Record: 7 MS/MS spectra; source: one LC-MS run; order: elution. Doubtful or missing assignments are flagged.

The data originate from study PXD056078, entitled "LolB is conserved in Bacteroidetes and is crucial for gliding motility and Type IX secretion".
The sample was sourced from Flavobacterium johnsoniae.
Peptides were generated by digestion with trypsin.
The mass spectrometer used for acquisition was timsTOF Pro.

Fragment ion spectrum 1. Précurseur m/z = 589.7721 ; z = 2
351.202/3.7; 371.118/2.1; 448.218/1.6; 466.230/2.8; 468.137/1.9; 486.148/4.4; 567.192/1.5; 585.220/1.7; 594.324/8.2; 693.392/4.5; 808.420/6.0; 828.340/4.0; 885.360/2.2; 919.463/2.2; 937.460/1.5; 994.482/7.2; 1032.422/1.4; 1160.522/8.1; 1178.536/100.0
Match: SN(-17.03)GEDVKDGFK (0.75)
Fragment assignments: 351.20 is y3 | 466.23 is y4 | 594.32 is y5 | 693.39 is y6 | 808.42 is y7 | 937.46 is y8 | 994.48 is y9 | 371.12 is b4 | 486.15 is b5 | 585.22 is b6 | 828.34 is b8 | 885.36 is b9 | 1032.42 is b10 | 448.22 is y4-H2O | 468.14 is b5-H2O | 1178.54 is parent

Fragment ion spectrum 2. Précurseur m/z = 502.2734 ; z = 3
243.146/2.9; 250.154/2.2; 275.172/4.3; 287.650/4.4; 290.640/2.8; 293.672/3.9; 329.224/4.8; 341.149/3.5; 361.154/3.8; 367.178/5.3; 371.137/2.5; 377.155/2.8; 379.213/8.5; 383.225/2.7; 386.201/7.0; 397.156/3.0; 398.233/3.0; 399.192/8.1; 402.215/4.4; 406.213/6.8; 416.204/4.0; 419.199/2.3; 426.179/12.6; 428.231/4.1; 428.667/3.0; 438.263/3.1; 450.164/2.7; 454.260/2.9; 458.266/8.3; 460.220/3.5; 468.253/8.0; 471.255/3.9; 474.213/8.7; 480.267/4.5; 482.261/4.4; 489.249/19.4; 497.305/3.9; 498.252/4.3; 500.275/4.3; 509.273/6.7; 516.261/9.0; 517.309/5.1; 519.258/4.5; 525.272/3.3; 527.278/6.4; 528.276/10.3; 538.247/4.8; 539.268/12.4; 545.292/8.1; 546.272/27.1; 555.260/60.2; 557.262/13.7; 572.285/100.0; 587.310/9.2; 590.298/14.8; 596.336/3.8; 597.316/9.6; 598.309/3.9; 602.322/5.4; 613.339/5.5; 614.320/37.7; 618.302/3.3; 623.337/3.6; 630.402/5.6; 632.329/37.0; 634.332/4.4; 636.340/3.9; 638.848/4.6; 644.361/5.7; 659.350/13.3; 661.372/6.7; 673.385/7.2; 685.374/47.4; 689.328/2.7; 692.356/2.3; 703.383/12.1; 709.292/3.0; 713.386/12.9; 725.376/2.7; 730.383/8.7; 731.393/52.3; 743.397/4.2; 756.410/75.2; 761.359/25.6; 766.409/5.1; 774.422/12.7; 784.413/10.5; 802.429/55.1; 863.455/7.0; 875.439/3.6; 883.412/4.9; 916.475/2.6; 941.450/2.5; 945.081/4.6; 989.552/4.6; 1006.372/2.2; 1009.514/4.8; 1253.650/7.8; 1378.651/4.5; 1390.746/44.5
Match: SKLESSVAITT(-18.01)MGAK (0.85); else SKLESSVAIT(-18.01)TMGAK (0.05)
Positional isomers that this scan does not fully resolve.
Mods: dehydration on T11 | Formula: C64H113N17O22S | Intensity explained: 51% | Bonds covered: 10 of 14 | From protein: Outer membrane receptor proteins, mostly Fe transport (SAMN05444388_101690, A0A1M5H4G5) | Location: 126-140 | Protein's organism: Flavobacterium johnsoniae
Fragment assignments (best match): 275.17 is y3 | 406.21 is y4 | 489.25 is y5 | 590.30 is y6 | 703.38 is y7 | 774.42 is y8 | 329.22 is b3 | 458.27 is b4 | 545.29 is b5 | 632.33 is b6 | 731.39 is b7 | 802.43 is b8 | 572.29 is y6-H2O | 685.37 is y7-H2O | 756.41 is y8-H2O | 636.34 is y13-H2O²⁺ | 527.28 is b5-H2O | 528.28 is b5-NH3 | 614.32 is b6-H2O | 713.39 is b7-H2O | 784.41 is b8-H2O | 500.28 is b10-NH3²⁺

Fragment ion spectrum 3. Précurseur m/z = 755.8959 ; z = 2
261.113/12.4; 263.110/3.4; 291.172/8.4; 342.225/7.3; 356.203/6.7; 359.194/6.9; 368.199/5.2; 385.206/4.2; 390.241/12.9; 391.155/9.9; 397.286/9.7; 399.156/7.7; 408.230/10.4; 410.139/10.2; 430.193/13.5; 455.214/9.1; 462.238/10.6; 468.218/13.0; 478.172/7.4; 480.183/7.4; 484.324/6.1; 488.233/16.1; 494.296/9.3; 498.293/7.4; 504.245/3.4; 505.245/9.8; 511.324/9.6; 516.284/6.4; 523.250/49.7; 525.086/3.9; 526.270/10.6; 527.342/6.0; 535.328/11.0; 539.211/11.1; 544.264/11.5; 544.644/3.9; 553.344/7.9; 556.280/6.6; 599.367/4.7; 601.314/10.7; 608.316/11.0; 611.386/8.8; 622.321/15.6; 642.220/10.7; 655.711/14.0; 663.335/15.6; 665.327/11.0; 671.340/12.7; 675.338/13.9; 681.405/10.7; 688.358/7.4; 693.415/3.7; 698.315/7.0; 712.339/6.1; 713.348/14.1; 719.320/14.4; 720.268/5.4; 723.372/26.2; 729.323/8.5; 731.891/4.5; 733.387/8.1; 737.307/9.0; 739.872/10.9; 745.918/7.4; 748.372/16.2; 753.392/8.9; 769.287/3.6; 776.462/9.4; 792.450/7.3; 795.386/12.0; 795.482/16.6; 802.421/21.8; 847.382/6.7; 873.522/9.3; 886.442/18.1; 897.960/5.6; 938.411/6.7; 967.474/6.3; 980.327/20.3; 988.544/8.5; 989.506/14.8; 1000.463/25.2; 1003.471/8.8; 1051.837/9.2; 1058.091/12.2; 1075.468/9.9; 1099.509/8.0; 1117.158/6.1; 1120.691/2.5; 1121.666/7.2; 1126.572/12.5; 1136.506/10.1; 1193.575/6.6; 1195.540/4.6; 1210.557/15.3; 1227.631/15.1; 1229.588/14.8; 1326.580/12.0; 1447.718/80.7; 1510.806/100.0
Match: LGINLNYTVN(+0.98)NFK (0.85); else LGINLNYTVNN(+0.98)FK (0.10)
Positional isomers that this scan does not fully resolve.
Mods: deamidation on N10 | Formula: C69H107N17O21 | Intensity explained: 17% | Bonds covered: 6 of 12 | From protein: Calcineurin-like phosphoesterase (SAMN05444388_102505, A0A1M5JGP1) | Location: 915-927 | Protein's organism: Flavobacterium johnsoniae
Fragment assignments (best match): 408.23 is y3 | 523.25 is y4 | 622.32 is y5 | 723.37 is y6 | 886.44 is y7 | 1000.46 is y8 | 511.32 is b5 | 988.54 is b9 | 505.25 is y4-H2O | 1210.56 is y10-NH3 | 494.30 is b5-NH3

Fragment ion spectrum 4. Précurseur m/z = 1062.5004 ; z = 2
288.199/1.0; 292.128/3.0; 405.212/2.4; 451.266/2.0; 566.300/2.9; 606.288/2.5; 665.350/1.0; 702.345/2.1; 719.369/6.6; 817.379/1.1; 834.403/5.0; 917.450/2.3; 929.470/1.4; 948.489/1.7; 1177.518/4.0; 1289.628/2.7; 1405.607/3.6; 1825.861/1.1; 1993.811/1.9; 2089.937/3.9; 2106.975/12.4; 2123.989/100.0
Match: YQISNLDLN(-17.03)GDDQVDYLR (0.50); else YQISNLDLNGDDQ(-17.03)VDYLR (0.20)
Positional isomers that this scan does not fully resolve.
Fragment assignments (best match): 288.20 is y2 | 451.27 is y3 | 566.30 is y4 | 665.35 is y5 | 1177.52 is y10 | 1405.61 is y12 | 292.13 is b2 | 405.21 is b3 | 606.29 is b5 | 719.37 is b6 | 834.40 is b7 | 702.35 is b6-NH3 | 817.38 is b7-NH3 | 929.47 is b8-H2O | 2123.99 is parent

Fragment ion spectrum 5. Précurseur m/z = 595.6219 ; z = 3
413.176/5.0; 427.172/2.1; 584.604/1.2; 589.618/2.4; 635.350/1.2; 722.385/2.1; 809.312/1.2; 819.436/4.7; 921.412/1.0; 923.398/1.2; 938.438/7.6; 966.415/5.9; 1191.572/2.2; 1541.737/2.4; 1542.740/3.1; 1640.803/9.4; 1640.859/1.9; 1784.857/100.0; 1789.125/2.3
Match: GSVGTDLNAIPSFAIER, carrying a calcium ion in place of two protons (+37.947 Da) at an undetermined site (0.40)
Fragment assignments: 635.35 is y5 | 722.39 is y6 | 819.44 is y7 | 1541.74 is y14 | 1640.80 is y15 | 966.42 is b10 | 589.62 is parent-H2O³⁺ | 1784.86 is parent | 1542.74 is y14 13C

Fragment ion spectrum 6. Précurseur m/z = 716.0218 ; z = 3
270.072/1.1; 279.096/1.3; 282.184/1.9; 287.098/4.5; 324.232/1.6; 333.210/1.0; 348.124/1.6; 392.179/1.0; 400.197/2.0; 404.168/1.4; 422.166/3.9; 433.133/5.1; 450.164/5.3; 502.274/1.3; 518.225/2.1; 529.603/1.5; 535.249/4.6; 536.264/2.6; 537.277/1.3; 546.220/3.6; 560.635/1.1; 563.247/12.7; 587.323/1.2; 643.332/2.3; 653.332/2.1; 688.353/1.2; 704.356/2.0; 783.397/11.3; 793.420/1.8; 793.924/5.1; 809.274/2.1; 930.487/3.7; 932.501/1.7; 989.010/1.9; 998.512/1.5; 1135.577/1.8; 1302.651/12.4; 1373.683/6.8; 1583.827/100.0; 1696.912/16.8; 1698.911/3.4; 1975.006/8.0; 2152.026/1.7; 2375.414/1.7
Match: GNDYLPLAPAHTLMN(+0.98)GFSVK (0.75)
Fragment assignments: 333.21 is y3 | 1302.65 is y12 | 1373.68 is y13 | 1583.83 is y15 | 1696.91 is y16 | 930.49 is y17²⁺ | 1975.01 is y18 | 287.10 is b3 | 450.16 is b4 | 563.25 is b5 | 783.40 is y15-H2O²⁺ | 270.07 is b3-NH3 | 433.13 is b4-NH3 | 546.22 is b5-NH3 | 422.17 is a4 | 535.25 is a5 | 279.10 is int(DY) | 282.18 is int(PLA) | 392.18 is int(DYL)

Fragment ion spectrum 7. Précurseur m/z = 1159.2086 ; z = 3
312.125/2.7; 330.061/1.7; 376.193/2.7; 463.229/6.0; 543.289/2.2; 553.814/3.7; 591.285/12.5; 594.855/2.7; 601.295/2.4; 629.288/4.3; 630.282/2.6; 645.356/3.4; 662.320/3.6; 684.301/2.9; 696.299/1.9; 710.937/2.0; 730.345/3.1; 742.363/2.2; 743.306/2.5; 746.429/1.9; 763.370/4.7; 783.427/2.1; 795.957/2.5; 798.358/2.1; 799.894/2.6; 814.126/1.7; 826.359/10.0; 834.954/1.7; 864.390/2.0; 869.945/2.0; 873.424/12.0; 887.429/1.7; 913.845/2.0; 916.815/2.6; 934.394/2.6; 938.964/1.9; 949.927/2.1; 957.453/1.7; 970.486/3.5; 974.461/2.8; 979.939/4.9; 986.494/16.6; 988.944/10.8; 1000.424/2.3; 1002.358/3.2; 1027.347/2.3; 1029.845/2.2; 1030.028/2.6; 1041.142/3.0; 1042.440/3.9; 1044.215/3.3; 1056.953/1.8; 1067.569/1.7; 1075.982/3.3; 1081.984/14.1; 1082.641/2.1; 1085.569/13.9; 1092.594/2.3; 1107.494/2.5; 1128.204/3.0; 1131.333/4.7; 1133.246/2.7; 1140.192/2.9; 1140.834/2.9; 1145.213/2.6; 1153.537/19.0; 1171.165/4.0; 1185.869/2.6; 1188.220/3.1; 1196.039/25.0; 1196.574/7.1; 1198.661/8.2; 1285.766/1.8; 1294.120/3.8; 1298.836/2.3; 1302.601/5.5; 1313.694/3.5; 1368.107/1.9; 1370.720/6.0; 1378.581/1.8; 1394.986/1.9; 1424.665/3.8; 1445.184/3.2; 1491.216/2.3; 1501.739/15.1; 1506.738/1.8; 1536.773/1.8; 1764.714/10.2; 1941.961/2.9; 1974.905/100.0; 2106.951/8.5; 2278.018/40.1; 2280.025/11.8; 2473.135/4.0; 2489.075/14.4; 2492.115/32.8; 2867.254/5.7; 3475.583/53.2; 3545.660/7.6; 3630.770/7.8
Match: IGQSNEMLIVIDGMPINNGNNTNDGTTAQSSGGR (0.90)
Mods: none | Formula: C139H231N45O55S2 | Intensity explained: 49% | Bonds covered: 14 of 33 | From protein: SusC-like TonB-dependent receptor (Fjoh_0403, A5FMY7) | Location: 173-206 | Protein's organism: Flavobacterium johnsoniae
Fragment assignments: 376.19 is y4 | 463.23 is y5 | 591.29 is y6 | 662.32 is y7 | 763.37 is y8 | 1764.71 is y18 | 1974.91 is y20 | 1081.98 is y22²⁺ | 2278.02 is y23 | 1196.04 is y24²⁺ | 629.29 is b6 | 873.42 is b8 | 986.49 is b9 | 1085.57 is b10 | 1198.66 is b11 | 1313.69 is b12 | 1370.72 is b13 | 1501.74 is b14 | 2473.14 is y25-NH3 | 743.31 is b7-NH3 | 1067.57 is b10-H2O | 601.30 is a6 | 1153.54 is parent-NH3³⁺